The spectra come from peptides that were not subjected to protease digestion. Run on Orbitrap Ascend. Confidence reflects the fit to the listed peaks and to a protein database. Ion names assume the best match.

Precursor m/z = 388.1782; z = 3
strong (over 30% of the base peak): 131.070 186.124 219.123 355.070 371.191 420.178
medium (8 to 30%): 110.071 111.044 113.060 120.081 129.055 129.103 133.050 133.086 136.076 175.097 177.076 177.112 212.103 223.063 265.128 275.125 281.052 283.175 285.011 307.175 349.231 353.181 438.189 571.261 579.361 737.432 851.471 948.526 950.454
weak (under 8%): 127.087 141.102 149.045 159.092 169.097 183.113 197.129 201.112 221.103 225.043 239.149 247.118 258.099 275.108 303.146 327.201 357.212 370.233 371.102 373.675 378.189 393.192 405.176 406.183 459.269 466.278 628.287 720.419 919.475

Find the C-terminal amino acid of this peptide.
F = phenylalanine.

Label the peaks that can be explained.
303.15 = y2, 571.26 = y5, 628.29 = y6, 275.13 = b2, 438.19 = b3, 373.68 = b7++, 420.18 = b3-H2O, 110.07 = imm. H, 120.08 = imm. F, 136.08 = imm. Y

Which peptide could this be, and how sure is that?
HHYPGPGNHF
Confidence in the match: 99%

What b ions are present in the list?
b2, b3 and b7.

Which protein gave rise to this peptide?
G/T mismatch-specific thymine DNA glycosylase (TDG, Q13569), residues 150 to 159.

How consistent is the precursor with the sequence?
Using the theoretical m/z of 388.1774, one obtains an error of +2.0 ppm.